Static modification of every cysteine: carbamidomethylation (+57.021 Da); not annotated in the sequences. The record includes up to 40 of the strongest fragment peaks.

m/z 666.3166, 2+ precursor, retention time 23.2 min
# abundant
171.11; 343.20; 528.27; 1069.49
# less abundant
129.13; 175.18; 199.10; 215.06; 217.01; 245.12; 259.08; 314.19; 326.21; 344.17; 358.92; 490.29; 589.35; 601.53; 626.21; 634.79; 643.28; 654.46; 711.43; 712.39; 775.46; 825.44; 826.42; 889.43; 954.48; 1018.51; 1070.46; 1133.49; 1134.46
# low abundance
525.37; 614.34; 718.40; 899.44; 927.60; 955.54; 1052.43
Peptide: VVDENGEVM(+15.99)PAR
How sure: 99%
Could also be: none close
Theoretical neutral mass: 1330.6187 Da
Mass error: -0.1 ppm
Intensity explained: 55%
Cleavages seen: 9 of 11
Organism: Mycolicibacterium smegmatis
Residues whose order the peaks leave open: P10-A11
Annotation:
  171.11 a2
  1069.49 b10-NH3
  343.20 y3
  1133.49 y10
  199.10 b2
  775.46 y7
  314.19 b3
  889.43 y8
  175.18 y1
  1070.46 b10-NH3 isotope
  589.35 y5
  490.29 y4
  1018.51 y9
  326.21 y3-NH3
  1134.46 y10 isotope
  614.34 b6
  718.40 y6

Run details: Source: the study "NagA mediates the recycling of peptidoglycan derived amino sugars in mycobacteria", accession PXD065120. Species: Mycolicibacterium smegmatis. The sample: material: whole cells; medium: Middlebrook 7H9; time: mid-exponential phase (OD600 0.8); genotype: nagA deletion mutant. Proteolysis was carried out with trypsin. The instrument in this experiment was Orbitrap Fusion. Fragment m/z values are accurate only to about 0.5.